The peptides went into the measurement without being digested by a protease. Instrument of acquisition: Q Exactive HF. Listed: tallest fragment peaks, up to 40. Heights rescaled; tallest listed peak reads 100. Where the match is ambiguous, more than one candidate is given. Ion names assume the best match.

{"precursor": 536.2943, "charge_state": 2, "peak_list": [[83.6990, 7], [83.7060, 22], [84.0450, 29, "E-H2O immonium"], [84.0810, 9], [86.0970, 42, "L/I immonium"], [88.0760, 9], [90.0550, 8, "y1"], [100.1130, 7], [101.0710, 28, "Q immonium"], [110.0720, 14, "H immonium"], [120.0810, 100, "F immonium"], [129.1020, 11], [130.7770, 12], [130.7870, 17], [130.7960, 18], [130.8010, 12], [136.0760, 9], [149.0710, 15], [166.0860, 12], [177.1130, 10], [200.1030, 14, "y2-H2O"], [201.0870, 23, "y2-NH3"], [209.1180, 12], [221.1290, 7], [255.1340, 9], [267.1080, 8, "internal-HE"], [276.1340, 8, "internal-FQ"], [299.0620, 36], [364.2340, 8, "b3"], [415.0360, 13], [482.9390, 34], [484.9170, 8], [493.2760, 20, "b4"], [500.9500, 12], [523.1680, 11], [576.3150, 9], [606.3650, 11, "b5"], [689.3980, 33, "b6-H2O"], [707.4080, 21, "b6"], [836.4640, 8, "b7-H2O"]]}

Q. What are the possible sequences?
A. LLHELTFQA - 0.99

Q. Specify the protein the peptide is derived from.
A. Syntaxin-binding protein 2 (STXBP2, Q15833), residues 243 to 251.

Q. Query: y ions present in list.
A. y1.

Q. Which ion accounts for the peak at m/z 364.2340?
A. The annotation at m/z 364.2340 is b3, which stands for the first 3 residues (LLH), charge 1+.